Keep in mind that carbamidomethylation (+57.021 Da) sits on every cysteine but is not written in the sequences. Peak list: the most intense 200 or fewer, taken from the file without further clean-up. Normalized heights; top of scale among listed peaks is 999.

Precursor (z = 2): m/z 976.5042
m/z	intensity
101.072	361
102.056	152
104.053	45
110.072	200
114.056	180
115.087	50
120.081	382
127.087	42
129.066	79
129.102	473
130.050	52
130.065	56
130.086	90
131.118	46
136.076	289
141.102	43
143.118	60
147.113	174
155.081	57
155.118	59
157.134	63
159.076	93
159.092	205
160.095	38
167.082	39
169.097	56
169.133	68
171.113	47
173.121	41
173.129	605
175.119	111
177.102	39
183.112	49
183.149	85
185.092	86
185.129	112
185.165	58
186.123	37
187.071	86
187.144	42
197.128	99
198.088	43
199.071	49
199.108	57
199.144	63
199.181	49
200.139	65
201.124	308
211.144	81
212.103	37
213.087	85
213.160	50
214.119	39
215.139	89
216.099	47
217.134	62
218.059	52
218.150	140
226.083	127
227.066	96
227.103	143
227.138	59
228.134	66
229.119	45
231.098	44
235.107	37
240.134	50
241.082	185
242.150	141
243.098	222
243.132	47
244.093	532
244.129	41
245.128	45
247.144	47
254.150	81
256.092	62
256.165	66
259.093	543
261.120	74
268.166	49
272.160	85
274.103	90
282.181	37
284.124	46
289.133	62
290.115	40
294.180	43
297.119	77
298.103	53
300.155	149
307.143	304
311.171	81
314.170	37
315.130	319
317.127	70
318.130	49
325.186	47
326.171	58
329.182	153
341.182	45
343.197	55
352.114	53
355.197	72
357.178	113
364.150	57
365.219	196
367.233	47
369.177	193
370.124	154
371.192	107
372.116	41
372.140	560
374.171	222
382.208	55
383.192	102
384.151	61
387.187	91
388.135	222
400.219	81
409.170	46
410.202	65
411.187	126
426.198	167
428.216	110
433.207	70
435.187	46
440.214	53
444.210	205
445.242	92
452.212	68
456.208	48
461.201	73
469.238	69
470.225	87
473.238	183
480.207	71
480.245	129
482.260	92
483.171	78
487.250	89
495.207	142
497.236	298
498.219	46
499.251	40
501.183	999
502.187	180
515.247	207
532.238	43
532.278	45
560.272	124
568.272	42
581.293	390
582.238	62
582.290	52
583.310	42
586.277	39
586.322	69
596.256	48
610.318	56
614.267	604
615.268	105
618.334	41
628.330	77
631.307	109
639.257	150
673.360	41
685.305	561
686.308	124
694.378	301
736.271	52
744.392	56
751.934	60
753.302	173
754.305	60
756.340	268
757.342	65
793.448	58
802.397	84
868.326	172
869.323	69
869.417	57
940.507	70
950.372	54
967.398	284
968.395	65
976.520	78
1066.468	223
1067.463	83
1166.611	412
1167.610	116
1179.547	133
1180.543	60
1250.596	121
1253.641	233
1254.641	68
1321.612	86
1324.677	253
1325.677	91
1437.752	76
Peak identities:
173.129 → a2
129.102 → y1-H2O
1166.611 → y10
581.293 → y5
120.081 → imm F
101.072 → imm Q
315.130 → int QDA
201.124 → b2
694.378 → y6
497.236 → b5-H2O
1324.677 → y12
1253.641 → y11
374.171 → int PEF
515.247 → b5
444.210 → b4
365.219 → y3
473.238 → int PEFV
147.113 → y1
426.198 → b4-H2O
329.182 → b3
102.056 → imm E
300.155 → int DAL
218.150 → y2
480.245 → y4
1167.610 → y10 isotope
357.178 → int LQD
428.216 → int LQDA
371.192 → int DALA
1325.677 → y12 isotope
130.086 → y1-NH3
487.250 → a5
272.160 → int LAS
311.171 → b3-H2O
254.150 → int LAS-H2O
628.330 → b6
1437.752 → y13
461.201 → int SPEF
940.507 → y8
586.322 → int PEFVI
1254.641 → y11 isotope
256.165 → int ALA
200.139 → y2-H2O
793.448 → y7
364.150 → int TDF
610.318 → b6-H2O
343.197 → int ALAS
183.112 → b2-H2O
435.187 → int TDFA
498.219 → b5-NH3
Suggested sequence: SLQDALASPEFVITDFAK (99%)
Formula: C89H138N20O29; Calculated monoisotopic mass: 1950.9939 Da; Observed mass: 1950.994 Da

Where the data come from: Organism(s): Macrostomum lignano. Conditions of this sample: strain: DV1. The proteins had been digested by trypsin. Fragmentation was carried out by HCD, with Q Exactive as the instrument.